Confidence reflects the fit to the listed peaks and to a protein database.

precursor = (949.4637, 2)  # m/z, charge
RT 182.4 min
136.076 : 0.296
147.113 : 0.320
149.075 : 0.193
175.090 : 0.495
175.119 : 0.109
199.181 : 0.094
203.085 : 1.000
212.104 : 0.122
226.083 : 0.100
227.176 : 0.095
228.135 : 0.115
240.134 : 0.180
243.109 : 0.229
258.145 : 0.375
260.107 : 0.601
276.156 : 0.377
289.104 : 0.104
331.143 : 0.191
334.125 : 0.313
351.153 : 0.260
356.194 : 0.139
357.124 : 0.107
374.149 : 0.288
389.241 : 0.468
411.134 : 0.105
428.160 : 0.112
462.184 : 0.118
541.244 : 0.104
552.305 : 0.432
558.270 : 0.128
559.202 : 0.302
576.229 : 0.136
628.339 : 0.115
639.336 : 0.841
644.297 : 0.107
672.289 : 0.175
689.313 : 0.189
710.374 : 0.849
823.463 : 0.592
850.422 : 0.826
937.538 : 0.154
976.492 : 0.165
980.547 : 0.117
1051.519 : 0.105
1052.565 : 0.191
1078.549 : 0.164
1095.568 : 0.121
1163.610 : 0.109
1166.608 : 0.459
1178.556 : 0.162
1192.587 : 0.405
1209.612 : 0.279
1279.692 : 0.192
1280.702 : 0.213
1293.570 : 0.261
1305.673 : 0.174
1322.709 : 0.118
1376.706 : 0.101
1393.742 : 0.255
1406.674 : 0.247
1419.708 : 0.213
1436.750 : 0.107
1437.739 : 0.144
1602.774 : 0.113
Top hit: MAMQNLNDR[Deamidated]LASYLEK, 99%
Source protein: Keratin, type I cytoskeletal 20 (KRT20, P35900); Protein positions: 72-87; Species: Homo sapiens; Observed mass: 1896.913 Da; Order taken from the database: M1-A2
What each peak is:
Imm-Y: 136.08
y1: 147.11
a2: 175.09
b2: 203.09
int. NL: 228.14
int. QN: 243.11
y2-H2O: 258.15
int. MQ: 260.11
y2: 276.16
int. AMQ: 331.14
b3: 334.13
int. QNL: 356.19
int. MQN: 374.15
y3: 389.24
b4: 462.18
y4: 552.31
b5-NH3: 559.20
b5: 576.23
y5: 639.34
b6-NH3: 672.29
b6: 689.31
y6: 710.37
y7: 823.46
y8: 980.55
y9-NH3: 1078.55
y9: 1095.57
y10-NH3: 1192.59
y10: 1209.61
y11-NH3: 1305.67
y11: 1322.71
y12-NH3: 1419.71
y12: 1436.75

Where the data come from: Source species: Homo sapiens. Experimental condition: material: colon mucosa biopsy; clinical group: rheumatoid arthritis, gastrointestinal healthy; method: label-free LC-MS/MS, Q Exactive Plus, positive DDA. Digestion enzyme: trypsin. Precursor fragmentation: HCD.